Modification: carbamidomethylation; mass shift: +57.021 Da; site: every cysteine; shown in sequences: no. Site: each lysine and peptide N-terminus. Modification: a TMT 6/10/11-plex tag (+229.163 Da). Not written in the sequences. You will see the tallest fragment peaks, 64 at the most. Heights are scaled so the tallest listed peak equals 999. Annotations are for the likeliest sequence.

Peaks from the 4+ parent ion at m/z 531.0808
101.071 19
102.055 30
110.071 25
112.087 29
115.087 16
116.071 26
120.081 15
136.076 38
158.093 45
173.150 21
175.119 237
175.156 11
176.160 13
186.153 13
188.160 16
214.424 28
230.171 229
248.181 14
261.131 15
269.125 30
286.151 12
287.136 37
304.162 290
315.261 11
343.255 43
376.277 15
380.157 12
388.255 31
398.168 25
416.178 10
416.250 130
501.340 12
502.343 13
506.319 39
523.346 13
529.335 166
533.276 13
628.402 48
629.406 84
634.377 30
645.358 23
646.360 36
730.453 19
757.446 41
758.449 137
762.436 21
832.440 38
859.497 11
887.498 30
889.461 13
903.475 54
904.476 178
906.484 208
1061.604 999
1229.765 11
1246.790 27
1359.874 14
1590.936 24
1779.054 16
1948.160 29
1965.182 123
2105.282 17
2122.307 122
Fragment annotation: y1 at 175.12, y6 at 1246.79, y7 at 1359.87, y10 at 1779.05, b1 at 343.26, b2 at 506.32, b3 at 634.38, b4 at 762.44, y1-NH3 at 158.09, y6-NH3 at 1229.77, a1 at 315.26, imm(Q) at 101.07, imm(E) at 102.06, imm(R-NH3) at 112.09, imm(Y) at 136.08, tag ion at 230.17
Match: LYQQIIEKDKR
ID confidence: fairly high, 90%
Modifications: only the fixed ones | Share of listed intensity explained: 20% | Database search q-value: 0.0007 | Taxon: Homo sapiens | Precursor neutral mass: 2120.294 Da | Order taken from the database: I6-K10

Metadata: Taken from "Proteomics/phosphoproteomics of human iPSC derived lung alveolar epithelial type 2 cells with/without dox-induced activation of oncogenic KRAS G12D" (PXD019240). Origin (species): Homo sapiens. Conditions of this sample: strain: iPSC line with NKX2-1 GFP and SFTPC tdTomato reporters; material: iPSC-derived alveolar epithelial type 2 cells; genotype: doxycycline-inducible KRAS G12D in AAVS1; extract: whole proteome; tmt mix: doxycycline vs vehicle. Protease: trypsin. Spectra from Q Exactive HF-X. Peaks come from MaxQuant's processed lists, in which most multiply charged fragments are given as 1+.